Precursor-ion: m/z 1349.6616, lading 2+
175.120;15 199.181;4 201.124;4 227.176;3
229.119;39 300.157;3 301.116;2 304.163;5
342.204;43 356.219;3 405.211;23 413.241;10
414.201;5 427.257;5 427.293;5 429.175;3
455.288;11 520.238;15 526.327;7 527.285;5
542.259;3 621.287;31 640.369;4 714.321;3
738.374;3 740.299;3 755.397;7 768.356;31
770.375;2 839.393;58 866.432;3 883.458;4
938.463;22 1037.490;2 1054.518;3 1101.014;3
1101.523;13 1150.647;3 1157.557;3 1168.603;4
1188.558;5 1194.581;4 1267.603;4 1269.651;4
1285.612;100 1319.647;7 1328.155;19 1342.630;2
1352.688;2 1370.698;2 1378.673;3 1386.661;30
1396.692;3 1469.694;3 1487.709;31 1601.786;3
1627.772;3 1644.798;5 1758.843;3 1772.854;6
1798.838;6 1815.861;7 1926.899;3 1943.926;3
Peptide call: VEIIANDQGNR[+0.9840]TTPSYVAFTDTER [firm, 99%]
Modified residues: citrullination on R11; Calculated mass: 2697.2882 Da; Mass error: +7.6 ppm; Explained intensity: 87%; Residues whose order the peaks leave open: V1-E2
Peaks accounted for: 175.120 y(1), 304.163 y(2), 405.211 y(3), 520.238 y(4), 621.287 y(5), 768.356 y(6), 839.393 y(7), 938.463 y(8), 1101.523 y(9), 1188.558 y(10), 1285.612 y(11), 1386.661 y(12), 1487.709 y(13), 1644.798 y(14), 1758.843 y(15), 1815.861 y(16), 1943.926 y(17), 229.119 b(2), 342.204 b(3), 455.288 b(4), 526.327 b(5), 640.369 b(6), 755.397 b(7), 883.458 b(8), 1054.518 b(10), 1267.603 y(11)-18, 1469.694 y(13)-18, 1627.772 y(14)-17, 1798.838 y(16)-17, 1926.899 y(17)-17, 738.374 b(7)-17, 866.432 b(8)-17, 1037.490 b(10)-17, 1194.581 b(11)-17, 201.124 a(2), 427.293 a(4), 199.181 internal II-28, 227.176 internal II, 300.157 internal TTP, 301.116 internal AND, 356.219 internal EII, 414.201 internal IAND, 427.257 internal EIIA, 429.175 internal ANDQ

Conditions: Organism: Homo sapiens. Recorded for this sample: material: saliva; clinical group: healthy; fraction: 4. Proteins were digested with trypsin. Fragmentation = HCD.